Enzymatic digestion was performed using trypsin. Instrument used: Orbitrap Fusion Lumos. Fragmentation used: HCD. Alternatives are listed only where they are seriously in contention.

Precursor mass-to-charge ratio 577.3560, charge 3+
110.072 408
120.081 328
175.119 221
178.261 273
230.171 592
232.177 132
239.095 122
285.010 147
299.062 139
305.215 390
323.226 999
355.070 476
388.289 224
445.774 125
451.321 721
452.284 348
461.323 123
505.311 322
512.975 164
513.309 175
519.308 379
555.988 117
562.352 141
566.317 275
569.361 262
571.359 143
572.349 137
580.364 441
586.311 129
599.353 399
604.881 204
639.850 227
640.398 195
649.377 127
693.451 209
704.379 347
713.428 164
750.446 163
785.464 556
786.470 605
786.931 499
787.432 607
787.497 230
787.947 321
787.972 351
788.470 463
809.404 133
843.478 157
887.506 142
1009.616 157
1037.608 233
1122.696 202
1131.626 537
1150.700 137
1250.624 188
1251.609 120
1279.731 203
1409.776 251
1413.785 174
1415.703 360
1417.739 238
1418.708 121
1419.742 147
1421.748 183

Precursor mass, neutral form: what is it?
With 1.00728 as the proton mass, (m/z − 1.00728) × 3 = 1729.046 Da.

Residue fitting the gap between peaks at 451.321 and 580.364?
The separation is 129.043, consistent with glutamate (E) at residue mass 129.043.

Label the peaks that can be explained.
y1 +K(tmtpro) (451.321), y2 +E (580.364), y3 +I (693.451), b5^2+ (445.774), b6 +F (1037.608), b6^2+ (519.308), b7 +I (1150.700), b8 +E (1279.731), y2-18 (562.352), b2-17 (572.349), a6 (1009.616), a7 (1122.696), imm F (120.081), tag ion (305.215)

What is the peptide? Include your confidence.
(tmtpro)-RQLTSFIEK(tmtpro) (98%)

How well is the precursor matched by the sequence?
Theoretical m/z = 577.3534, thus error = +4.5 ppm.

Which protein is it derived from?
Vitamin D-binding protein (Gc, P21614), residues 394 to 402.